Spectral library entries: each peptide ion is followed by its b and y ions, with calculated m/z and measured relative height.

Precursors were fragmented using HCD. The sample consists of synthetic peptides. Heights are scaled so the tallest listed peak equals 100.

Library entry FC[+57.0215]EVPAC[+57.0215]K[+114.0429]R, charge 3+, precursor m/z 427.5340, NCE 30
844.446: 8 = y6;
745.377: 93 = y5;
648.325: 67 = y4;
633.270: 5 = b5;
577.287: 95 = y3;
536.217: 75 = b4;
437.149: 85 = b3;
422.727: 5 = y6++;
417.257: 29 = y2;
373.192: 100 = y5++;
308.106: 56 = b2;
175.119: 34 = y1

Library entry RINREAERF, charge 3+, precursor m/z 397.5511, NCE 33
869.459: 2 = b7;
651.310: 49 = y5;
522.267: 100 = y4;
517.773: 94 = y8++;
513.284: 4 = b8++;
461.230: 45 = y7++;
451.230: 49 = y3;
435.233: 95 = b7++;
404.209: 6 = y6++;
384.235: 59 = b3;
370.712: 24 = b6++;
335.193: 25 = b5++;
322.187: 37 = y2;
270.672: 32 = b4++;
270.192: 59 = b2;
261.637: 2 = y4++;
226.119: 3 = y3++;
166.086: 29 = y1

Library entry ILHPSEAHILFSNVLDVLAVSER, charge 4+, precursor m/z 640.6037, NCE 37
1258.694: 2 = b11;
1111.626: 5 = b10;
1001.563: 5 = y9;
998.542: 6 = b9;
893.978: 13 = b16++;
888.479: 31 = y8;
885.458: 12 = b8;
836.464: 1 = b15++;
779.922: 19 = b14++;
773.452: 14 = y7;
748.399: 10 = b7;
730.388: 31 = b13++;
677.362: 2 = b6;
674.383: 57 = y6;
673.367: 10 = b12++;
629.851: 18 = b11++;
561.299: 100 = y5;
556.317: 27 = b10++;
499.775: 25 = b9++;
490.262: 50 = y4;
443.233: 31 = b8++;
420.236: 1 = b11+++;
391.194: 24 = y3;
364.234: 65 = b3;
337.695: 1 = y6++;
304.162: 5 = y2;
227.175: 3 = b2;
175.119: 21 = y1

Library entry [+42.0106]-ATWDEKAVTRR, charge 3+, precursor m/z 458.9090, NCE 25
631.336: 53 = y10++;
580.812: 73 = y9++;
487.773: 100 = y8++;
432.268: 1 = y3;
430.259: 26 = y7++;
365.738: 10 = y6++;
301.690: 1 = y5++;
215.103: 8 = b2;
175.119: 5 = y1

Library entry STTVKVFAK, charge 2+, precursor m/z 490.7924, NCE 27
893.545: 1 = y8;
834.472: 22 = b8;
792.498: 100 = y7;
763.435: 14 = b7;
691.450: 50 = y6;
616.366: 13 = b6;
592.382: 55 = y5;
517.298: 3 = b5;
464.287: 37 = y4;
447.276: 45 = y8++;
396.753: 97 = y7++;
389.203: 7 = b4;
365.218: 15 = y3;
346.229: 3 = y6++;
290.135: 11 = b3;
218.150: 17 = y2;
189.087: 47 = b2;
147.113: 36 = y1

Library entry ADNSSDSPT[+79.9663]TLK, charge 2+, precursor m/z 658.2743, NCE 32
1129.477: 20 = y10;
1015.434: 68 = y9;
928.402: 100 = y8;
841.370: 53 = y7;
726.343: 61 = y6;
639.311: 27 = y5;
388.146: 17 = b4;
361.245: 34 = y3;
301.114: 29 = b3;
260.197: 23 = y2;
187.071: 70 = b2;
147.113: 52 = y1

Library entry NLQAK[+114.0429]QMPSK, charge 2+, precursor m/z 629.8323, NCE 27
1112.552: 3 = b9;
1031.530: 92 = y8;
928.467: 21 = b7;
903.472: 100 = y7;
832.435: 34 = y6;
797.426: 8 = b6;
669.368: 10 = b5;
590.297: 27 = y5;
572.811: 49 = y9++;
516.269: 32 = y8++;
462.238: 25 = y4;
452.239: 2 = y7++;
427.230: 11 = b4;
356.193: 29 = b3;
331.198: 74 = y3;
234.145: 9 = y2;
228.134: 29 = b2;
147.113: 8 = y1